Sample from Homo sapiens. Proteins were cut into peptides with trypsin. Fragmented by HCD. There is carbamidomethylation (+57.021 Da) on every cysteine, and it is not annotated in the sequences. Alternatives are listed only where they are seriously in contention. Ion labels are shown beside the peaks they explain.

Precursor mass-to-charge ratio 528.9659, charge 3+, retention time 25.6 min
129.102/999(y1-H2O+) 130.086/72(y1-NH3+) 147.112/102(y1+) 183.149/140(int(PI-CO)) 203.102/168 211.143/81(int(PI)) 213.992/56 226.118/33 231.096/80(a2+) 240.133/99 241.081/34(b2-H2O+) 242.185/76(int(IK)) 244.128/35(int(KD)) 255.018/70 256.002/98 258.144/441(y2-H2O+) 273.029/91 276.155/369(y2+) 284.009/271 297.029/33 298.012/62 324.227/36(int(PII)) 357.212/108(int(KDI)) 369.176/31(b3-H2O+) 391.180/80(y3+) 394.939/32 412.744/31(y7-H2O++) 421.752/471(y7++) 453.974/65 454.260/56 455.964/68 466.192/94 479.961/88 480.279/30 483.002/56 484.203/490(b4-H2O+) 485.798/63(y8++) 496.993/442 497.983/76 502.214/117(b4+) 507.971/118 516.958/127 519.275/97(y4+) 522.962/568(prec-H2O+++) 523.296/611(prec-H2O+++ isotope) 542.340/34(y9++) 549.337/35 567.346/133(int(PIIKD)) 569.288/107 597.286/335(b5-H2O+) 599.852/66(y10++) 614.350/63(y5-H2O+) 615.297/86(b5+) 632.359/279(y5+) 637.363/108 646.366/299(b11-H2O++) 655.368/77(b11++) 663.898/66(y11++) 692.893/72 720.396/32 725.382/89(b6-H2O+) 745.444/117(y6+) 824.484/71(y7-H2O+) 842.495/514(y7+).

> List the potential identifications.
#1 EEKDIKPIIKDEK	99%

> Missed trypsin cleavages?
2, C-terminal to K3 and K10.

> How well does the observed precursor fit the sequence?
The error is -0.7 ppm relative to the theoretical m/z of 528.9663.

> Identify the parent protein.
Scaffold attachment factor B2 (SAFB2, Q14151), residues 386 to 398.